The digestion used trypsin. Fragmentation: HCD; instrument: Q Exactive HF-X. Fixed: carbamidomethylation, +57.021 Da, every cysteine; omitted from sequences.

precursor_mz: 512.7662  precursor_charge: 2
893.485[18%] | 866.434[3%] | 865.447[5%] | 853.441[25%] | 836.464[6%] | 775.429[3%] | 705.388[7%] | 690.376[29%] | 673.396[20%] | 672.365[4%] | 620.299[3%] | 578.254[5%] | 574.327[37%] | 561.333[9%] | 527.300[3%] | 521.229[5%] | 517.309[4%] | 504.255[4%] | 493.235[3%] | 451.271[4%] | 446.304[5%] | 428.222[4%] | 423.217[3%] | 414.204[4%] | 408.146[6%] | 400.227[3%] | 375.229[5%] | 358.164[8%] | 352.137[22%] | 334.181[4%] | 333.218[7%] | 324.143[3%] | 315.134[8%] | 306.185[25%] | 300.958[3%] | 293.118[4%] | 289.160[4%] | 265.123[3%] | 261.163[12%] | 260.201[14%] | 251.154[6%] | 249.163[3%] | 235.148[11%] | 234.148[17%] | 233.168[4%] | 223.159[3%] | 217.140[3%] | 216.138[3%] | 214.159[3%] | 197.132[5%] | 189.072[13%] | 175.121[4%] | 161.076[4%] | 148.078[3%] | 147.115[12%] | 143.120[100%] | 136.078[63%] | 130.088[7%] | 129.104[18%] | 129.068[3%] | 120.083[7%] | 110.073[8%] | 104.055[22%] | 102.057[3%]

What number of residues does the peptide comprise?
A total of 10 residues.

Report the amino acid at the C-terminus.
The residue is lysine (K).

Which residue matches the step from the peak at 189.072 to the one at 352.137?
The gap amounts to 163.065; the matching residue is tyrosine (Y) at residue mass 163.063.

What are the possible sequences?
* MGYVGAADLK (99%)

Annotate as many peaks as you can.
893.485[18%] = y9 | 866.434[3%] = none | 865.447[5%] = none | 853.441[25%] = none | 836.464[6%] = y8 | 775.429[3%] = none | 705.388[7%] = none | 690.376[29%] = none | 673.396[20%] = y7 | 672.365[4%] = none | 620.299[3%] = none | 578.254[5%] = none | 574.327[37%] = y6 | 561.333[9%] = none | 527.300[3%] = none | 521.229[5%] = none | 517.309[4%] = y5 | 504.255[4%] = prec-NH3++ | 493.235[3%] = none | 451.271[4%] = none | 446.304[5%] = none | 428.222[4%] = none | 423.217[3%] = none | 414.204[4%] = none | 408.146[6%] = none | 400.227[3%] = none | 375.229[5%] = y3 | 358.164[8%] = none | 352.137[22%] = b3 | 334.181[4%] = none | 333.218[7%] = none | 324.143[3%] = a3 | 315.134[8%] = internal GAAD | 306.185[25%] = none | 300.958[3%] = none | 293.118[4%] = none | 289.160[4%] = none | 265.123[3%] = none | 261.163[12%] = none | 260.201[14%] = y2 | 251.154[6%] = none | 249.163[3%] = none | 235.148[11%] = none | 234.148[17%] = none | 233.168[4%] = none | 223.159[3%] = none | 217.140[3%] = none | 216.138[3%] = none | 214.159[3%] = none | 197.132[5%] = none | 189.072[13%] = b2 | 175.121[4%] = none | 161.076[4%] = a2 | 148.078[3%] = none | 147.115[12%] = y1 | 143.120[100%] = none | 136.078[63%] = Y immonium | 130.088[7%] = y1-NH3 | 129.104[18%] = y1-H2O | 129.068[3%] = none | 120.083[7%] = none | 110.073[8%] = none | 104.055[22%] = M immonium | 102.057[3%] = none

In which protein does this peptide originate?
Inosine-5'-monophosphate dehydrogenase (guaB, A0A2R8A4L3, Carnobacterium divergens), residues 448 to 457; number of other genes with the same peptide: 1.